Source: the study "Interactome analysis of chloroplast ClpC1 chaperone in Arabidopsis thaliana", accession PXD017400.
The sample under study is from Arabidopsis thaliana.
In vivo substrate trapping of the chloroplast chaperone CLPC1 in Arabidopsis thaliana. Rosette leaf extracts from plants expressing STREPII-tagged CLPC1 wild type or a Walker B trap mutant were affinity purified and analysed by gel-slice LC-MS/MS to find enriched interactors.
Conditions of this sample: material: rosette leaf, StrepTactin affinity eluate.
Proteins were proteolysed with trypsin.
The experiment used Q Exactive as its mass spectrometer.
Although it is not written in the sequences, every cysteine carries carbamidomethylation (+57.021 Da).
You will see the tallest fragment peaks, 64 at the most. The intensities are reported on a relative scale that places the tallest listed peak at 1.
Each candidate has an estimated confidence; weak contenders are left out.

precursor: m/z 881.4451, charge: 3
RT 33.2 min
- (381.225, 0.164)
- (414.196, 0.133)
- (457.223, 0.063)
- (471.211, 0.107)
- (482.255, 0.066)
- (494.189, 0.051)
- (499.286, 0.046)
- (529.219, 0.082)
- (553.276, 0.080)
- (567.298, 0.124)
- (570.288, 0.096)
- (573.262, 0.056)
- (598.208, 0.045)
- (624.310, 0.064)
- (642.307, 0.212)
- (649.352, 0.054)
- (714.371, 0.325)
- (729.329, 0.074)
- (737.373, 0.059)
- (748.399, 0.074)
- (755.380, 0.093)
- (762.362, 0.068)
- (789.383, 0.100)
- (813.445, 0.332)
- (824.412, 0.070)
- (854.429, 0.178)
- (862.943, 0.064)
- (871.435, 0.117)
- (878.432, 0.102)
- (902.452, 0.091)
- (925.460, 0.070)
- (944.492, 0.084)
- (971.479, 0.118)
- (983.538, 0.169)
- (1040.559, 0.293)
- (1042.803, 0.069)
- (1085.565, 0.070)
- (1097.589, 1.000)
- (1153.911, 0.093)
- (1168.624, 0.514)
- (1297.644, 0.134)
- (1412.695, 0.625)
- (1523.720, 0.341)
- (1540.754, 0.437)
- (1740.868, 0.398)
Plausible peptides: {"IGQDLDLFSIQDEAGGGLVFWHPK": 0.99}
Mods: none; Mass error: -1.6 ppm; Intensity explained: 77%; Backbone bonds with an ion: 15 of 23; Measured neutral mass: 2641.313 Da; Stretches of unproven order: I1-D4, L5-D6, S9-I10, G17-L18, H22-K24
Fragment assignments:
- (381.225, 0.164) = y3
- (414.196, 0.133) = b4
- (457.223, 0.063) = none
- (471.211, 0.107) = internal FWH
- (482.255, 0.066) = none
- (494.189, 0.051) = none
- (499.286, 0.046) = none
- (529.219, 0.082) = none
- (553.276, 0.080) = none
- (567.298, 0.124) = y4
- (570.288, 0.096) = none
- (573.262, 0.056) = none
- (598.208, 0.045) = none
- (624.310, 0.064) = b6-H2O
- (642.307, 0.212) = b6
- (649.352, 0.054) = none
- (714.371, 0.325) = y5
- (729.329, 0.074) = none
- (737.373, 0.059) = b7-H2O
- (748.399, 0.074) = none
- (755.380, 0.093) = b7
- (762.362, 0.068) = y14-NH3(2+)
- (789.383, 0.100) = none
- (813.445, 0.332) = y6
- (824.412, 0.070) = none
- (854.429, 0.178) = none
- (862.943, 0.064) = none
- (871.435, 0.117) = none
- (878.432, 0.102) = none
- (902.452, 0.091) = b8
- (925.460, 0.070) = none
- (944.492, 0.084) = none
- (971.479, 0.118) = b9-H2O
- (983.538, 0.169) = y8
- (1040.559, 0.293) = y9
- (1042.803, 0.069) = none
- (1085.565, 0.070) = b10-NH3
- (1097.589, 1.000) = y10
- (1153.911, 0.093) = none
- (1168.624, 0.514) = y11
- (1297.644, 0.134) = y12
- (1412.695, 0.625) = y13
- (1523.720, 0.341) = y14-NH3
- (1540.754, 0.437) = y14
- (1740.868, 0.398) = y16